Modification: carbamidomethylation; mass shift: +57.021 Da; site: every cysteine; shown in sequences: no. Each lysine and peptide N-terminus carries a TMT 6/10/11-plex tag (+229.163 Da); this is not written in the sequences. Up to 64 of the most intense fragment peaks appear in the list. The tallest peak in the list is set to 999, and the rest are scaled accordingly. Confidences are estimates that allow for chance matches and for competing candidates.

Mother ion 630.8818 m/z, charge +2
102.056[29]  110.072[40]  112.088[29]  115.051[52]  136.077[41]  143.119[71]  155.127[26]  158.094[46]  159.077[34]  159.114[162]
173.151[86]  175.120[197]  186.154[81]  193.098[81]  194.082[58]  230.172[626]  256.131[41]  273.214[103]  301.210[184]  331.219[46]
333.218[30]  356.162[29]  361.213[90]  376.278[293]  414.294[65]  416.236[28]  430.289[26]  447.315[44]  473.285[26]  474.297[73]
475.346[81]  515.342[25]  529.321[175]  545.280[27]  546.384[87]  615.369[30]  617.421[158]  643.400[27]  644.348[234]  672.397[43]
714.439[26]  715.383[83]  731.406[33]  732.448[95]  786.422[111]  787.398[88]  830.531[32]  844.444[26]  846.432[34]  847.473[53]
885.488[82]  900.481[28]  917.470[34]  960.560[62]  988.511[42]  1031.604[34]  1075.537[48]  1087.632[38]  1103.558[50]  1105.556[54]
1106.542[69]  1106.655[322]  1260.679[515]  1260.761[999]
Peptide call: ALDDAAVK
Assignment confidence: 0.99
Mods: only the fixed ones | Chemical formula: C50[13C]8H99N11[15N]2O17 | Backbone bonds with an ion: 7 of 7 | Protein: 3-hydroxyacyl-CoA dehydrogenase (H16_A1526, Q0KBG3) | Residues: 39-46 | Observed mass: 1259.749 Da
Labelled peaks:
y_1: 376.278
y_2: 475.346
y_3: 546.384
y_4: 617.421
y_5: 732.448
y_6: 847.473
y_7: 960.560
b_1: 301.210
b_2: 414.294
b_3: 529.321
b_4: 644.348
b_5: 715.383
b_6: 786.422
b_7: 885.488
y_5-H2O: 714.439
a_1: 273.214
prec: 1260.761
intact tag: 230.172

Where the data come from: Species sampled: Cupriavidus necator H16. For digestion, trypsin was used. The spectra were recorded on Q Exactive. Processing: isotope clusters collapsed and converted to charge 1; other peaks left as measured.